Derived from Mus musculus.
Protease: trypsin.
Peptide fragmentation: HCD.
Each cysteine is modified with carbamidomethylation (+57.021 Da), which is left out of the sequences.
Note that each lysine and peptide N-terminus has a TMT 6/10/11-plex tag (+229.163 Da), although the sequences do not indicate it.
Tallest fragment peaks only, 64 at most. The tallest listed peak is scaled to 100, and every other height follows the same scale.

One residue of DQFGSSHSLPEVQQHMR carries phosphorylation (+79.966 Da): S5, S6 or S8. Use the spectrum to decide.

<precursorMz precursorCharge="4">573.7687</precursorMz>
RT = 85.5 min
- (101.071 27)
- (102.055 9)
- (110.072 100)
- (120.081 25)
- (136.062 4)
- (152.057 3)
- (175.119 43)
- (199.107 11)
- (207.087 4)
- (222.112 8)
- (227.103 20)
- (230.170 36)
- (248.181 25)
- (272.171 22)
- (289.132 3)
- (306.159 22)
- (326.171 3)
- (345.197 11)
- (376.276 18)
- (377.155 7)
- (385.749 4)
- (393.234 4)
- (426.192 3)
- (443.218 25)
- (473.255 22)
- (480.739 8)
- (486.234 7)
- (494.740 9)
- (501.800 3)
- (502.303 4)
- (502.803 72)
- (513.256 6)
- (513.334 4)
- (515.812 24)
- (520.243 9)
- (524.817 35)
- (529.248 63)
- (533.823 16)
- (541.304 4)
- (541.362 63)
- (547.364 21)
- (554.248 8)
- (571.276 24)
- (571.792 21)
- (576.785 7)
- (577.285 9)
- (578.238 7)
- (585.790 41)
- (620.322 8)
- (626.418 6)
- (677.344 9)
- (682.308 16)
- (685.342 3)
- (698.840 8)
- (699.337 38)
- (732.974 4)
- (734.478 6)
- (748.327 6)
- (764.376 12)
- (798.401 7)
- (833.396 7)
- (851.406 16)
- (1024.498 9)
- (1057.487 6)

The site is S8, and the peptide is written DQFGSSHS[+79.9663]LPEVQQHMR. There is a fit between b7(2+) at 494.740 and b6 at 851.406 and S8, and none between b7(2+) at 494.740 and b6 at 851.406 and S6. The modification must be on S8, not on S5, to fit b7(2+) at 494.740, b5 at 764.376 and b6 at 851.406.

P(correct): 0.95
Assignments: {"Q immonium": 101.071, "E immonium": 102.055, "H immonium": 110.072, "F immonium": 120.081, "y1": 175.119, "int(PE-CO)": 199.107, "y3(2+)": 222.112, "int(PE)": 227.103, "cleaved tag": 230.170, "y2-NH3": 289.132, "y2": 306.159, "int(PEV)": 326.171, "b1": 345.197, "y3-NH3": 426.192, "y3": 443.218, "b2": 473.255, "b7(2+)": 494.740, "b8-H3PO4(2+)": 529.248, "y4-NH3": 554.248, "y4": 571.276, "b8(2+)": 578.238, "b9-H3PO4(2+)": 585.790, "b3": 620.322, "b4": 677.344, "y5-NH3": 682.308, "b11-H3PO4(2+)": 698.840, "y5": 699.337, "b5": 764.376, "y6": 798.401, "b6-H2O": 833.396, "b6": 851.406, "y8": 1024.498, "b8-H3PO4": 1057.487}